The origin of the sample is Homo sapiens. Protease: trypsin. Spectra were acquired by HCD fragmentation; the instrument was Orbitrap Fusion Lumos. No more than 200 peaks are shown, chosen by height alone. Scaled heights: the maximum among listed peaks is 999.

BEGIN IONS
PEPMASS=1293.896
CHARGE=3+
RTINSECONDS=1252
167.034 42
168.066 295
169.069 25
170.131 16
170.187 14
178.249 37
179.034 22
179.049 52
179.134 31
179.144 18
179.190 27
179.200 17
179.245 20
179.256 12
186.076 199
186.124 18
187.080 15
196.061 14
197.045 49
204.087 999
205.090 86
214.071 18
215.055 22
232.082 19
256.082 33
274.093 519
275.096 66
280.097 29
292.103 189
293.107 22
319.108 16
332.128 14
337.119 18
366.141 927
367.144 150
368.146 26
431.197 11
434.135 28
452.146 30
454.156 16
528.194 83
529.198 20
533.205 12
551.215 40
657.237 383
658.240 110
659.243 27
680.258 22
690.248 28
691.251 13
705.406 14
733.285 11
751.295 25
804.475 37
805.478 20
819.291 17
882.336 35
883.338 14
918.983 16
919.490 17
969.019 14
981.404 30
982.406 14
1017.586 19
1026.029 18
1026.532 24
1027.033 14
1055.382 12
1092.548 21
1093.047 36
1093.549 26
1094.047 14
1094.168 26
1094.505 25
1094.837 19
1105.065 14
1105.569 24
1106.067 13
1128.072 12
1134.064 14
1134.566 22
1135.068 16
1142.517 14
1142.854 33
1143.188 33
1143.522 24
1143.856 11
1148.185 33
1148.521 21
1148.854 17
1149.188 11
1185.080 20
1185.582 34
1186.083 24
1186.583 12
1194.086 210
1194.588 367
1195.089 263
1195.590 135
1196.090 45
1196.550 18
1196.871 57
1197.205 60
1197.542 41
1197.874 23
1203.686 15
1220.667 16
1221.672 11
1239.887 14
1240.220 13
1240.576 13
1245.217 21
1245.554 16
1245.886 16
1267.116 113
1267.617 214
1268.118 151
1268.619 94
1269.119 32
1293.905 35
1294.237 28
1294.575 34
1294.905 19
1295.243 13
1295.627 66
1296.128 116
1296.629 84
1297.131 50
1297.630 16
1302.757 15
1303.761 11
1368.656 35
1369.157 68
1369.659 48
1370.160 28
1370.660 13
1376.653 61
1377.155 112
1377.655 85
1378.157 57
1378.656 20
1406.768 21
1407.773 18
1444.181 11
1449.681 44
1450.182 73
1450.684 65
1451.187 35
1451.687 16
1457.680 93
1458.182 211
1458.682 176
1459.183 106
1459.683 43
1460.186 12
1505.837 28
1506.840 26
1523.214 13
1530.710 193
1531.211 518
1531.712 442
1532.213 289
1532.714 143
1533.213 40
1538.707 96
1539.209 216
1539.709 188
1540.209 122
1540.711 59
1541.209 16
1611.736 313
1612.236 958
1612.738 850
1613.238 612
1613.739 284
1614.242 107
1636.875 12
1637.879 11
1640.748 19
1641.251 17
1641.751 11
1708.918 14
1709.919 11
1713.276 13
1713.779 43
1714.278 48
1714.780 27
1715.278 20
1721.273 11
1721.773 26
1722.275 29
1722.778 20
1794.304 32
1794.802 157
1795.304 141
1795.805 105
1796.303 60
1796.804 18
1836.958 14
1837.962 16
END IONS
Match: LAGKPTHVNVSVVMAEVDGTC[+57.0215]Y plus an N-glycan near 1533 Da; its composition is open [90%]
Observed mass: 3878.666 Da
Peak labels: b7 at 705.406 | b8 +V at 804.475 | b10 +NV at 1017.586 | b12 +SV at 1203.686 | b13 +V at 1302.757 | HexNAc-2H2O at 168.066 | HexNAc-H2O at 186.076 | HexNAc at 204.087 | NeuAc-H2O at 274.093 | NeuAc at 292.103 | HexHexNAc at 366.141 | Hex2HexNAc at 528.194 | HexHexNAcNeuAc at 657.237 | Y2^2 at 1377.155 | Y3^2 at 1458.182 | Y4^2 at 1539.209 | prec^3 at 1293.905 | int(GK) at 186.124 | int(GTC[+57.0215]) at 319.108 | int(MAE) at 332.128 | int(VMAE) at 431.197 | int(DGTC[+57.0215]) at 434.135 | HexNAc-2H2O iso1 at 169.069 | HexNAc-H2O iso1 at 187.080 | HexNAc iso1 at 205.090 | NeuAc-H2O iso1 at 275.096 | NeuAc iso1 at 293.107 | HexHexNAc iso1 at 367.144 | HexHexNAc iso2 at 368.146 | Hex2HexNAc iso1 at 529.198 | HexHexNAcNeuAc iso1 at 658.240 | HexHexNAcNeuAc iso2 at 659.243 | b8 iso1 at 805.478 | prec^3 iso1 at 1294.237 | prec^3 iso2 at 1294.575 | prec^3 iso3 at 1294.905 | b13 iso1 at 1303.761 | Y2^2 iso1 at 1377.655 | Y2^2 iso2 at 1378.157 | Y2^2 iso3 at 1378.656 | Y3^2 iso1 at 1458.682 | Y3^2 iso2 at 1459.183 | Y3^2 iso3 at 1459.683 | Y4^2 iso1 at 1539.709 | Y4^2 iso2 at 1540.209 | Y4^2 iso3 at 1540.711